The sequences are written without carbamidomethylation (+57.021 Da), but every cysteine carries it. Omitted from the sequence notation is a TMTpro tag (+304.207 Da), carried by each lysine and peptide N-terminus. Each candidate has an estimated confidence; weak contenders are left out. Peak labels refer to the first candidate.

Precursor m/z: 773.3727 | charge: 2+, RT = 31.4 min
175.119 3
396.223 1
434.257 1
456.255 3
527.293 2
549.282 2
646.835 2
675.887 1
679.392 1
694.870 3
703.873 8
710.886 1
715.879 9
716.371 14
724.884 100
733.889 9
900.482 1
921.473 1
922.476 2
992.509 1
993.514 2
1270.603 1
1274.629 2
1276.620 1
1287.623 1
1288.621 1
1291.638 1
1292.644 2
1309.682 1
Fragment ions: [(175.12, "y1+ +R"), (456.26, "y4+ +PPS"), (527.29, "y5+ +A"), (434.26, "b1+ +E"), (549.28, "b2+ +D"), (921.47, "b5-H3PO4+"), (992.51, "b6-H3PO4+")]
Candidate: EDRFS(ph)APPSR (prob. 90%)
Chemical formula: C57[13C]7H102N17[15N]2O23P
Monoisotopic mass: 1544.7309 Da
Share of listed intensity explained: 7%
Protein: YLP motif-containing protein 1 (YLPM1, P49750)
Location: 1245-1254
Species: Homo sapiens

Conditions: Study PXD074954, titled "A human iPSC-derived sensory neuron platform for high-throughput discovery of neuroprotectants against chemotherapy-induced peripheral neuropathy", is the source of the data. Biological source: Homo sapiens. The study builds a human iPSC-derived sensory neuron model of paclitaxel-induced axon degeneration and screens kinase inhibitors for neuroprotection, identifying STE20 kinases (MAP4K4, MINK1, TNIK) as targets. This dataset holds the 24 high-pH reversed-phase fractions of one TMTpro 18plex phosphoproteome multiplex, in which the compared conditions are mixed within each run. Protein digestion was performed with trypsin. The peptide ions were fragmented by HCD; the mass spectrometer was Orbitrap Ascend.